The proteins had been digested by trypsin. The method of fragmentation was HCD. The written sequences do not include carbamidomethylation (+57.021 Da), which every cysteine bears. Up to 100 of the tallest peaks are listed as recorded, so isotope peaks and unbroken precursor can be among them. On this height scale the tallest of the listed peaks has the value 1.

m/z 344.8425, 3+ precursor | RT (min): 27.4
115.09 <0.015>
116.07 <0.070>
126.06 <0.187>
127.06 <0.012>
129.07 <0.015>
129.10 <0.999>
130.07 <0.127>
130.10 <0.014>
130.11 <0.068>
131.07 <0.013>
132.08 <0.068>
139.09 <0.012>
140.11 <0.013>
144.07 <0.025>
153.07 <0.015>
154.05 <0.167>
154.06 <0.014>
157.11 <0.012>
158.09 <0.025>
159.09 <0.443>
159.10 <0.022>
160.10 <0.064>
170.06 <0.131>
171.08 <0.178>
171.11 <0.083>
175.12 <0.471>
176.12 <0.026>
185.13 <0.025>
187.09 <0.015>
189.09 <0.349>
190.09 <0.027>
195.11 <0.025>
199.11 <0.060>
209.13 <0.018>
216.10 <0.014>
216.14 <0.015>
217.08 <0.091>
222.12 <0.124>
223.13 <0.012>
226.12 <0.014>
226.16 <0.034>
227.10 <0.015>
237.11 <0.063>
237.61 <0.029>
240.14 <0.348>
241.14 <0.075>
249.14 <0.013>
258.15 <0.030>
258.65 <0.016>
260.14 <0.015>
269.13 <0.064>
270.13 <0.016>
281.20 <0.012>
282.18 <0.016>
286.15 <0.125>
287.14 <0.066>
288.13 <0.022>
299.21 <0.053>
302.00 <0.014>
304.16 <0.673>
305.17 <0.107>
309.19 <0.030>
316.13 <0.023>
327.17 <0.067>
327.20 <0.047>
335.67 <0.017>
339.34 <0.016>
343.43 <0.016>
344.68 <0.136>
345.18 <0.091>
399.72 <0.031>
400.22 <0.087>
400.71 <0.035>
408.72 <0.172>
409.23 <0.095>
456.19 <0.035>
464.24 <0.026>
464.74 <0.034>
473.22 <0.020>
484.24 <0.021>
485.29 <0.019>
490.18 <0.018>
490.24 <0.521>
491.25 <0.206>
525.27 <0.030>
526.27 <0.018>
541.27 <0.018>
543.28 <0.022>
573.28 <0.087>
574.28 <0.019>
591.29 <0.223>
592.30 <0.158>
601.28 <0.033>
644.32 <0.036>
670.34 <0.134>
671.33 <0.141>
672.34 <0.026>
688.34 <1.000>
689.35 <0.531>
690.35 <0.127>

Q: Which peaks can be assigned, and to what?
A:
y1 +R: 175.12
y2 +E: 304.16
y3 +W: 490.24
y4 +T: 591.29
y5 +P: 688.34
y6^2+ +K: 408.72
b2 +SE: 217.08
b5 +KPT: 543.28
y1-H2O: 157.11
y1-NH3: 158.09
y2-H2O: 286.15
y2-NH3: 287.14
y3-NH3^2+: 237.11
y4-H2O: 573.28
y5-H2O: 670.34
y5-H2O^2+: 335.67
y6-H2O^2+: 399.72
y7-H2O^2+: 464.24
b3-H2O: 327.17
b5-H2O: 525.27
a2: 189.09
int PT-CO: 171.11
int PT: 199.11
int KP: 226.16
int EK-H2O: 240.14
int EK: 258.15
int TW-H2O: 270.13
int TW: 288.13
int KPT-H2O: 309.19
int WE: 316.13
int KPT: 327.20
immonium W: 159.09
immonium W isotope: 160.10
y1 isotope: 176.12
a2 isotope: 190.09
y3-NH3^2+ isotope: 237.61
int EK-H2O isotope: 241.14
y2 isotope: 305.17
y6^2+ isotope: 409.23
y3 isotope: 491.25
b5-H2O isotope: 526.27
y4-H2O isotope: 574.28
y4 isotope: 592.30
y5 isotope: 689.35
y5 2nd isotope: 690.35

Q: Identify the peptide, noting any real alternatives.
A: SEKPTWER (near certain, 99%)

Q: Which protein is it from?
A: Palmitoyltransferase ZDHHC7 (ZDHHC7, Q9NXF8), residues 257 to 264.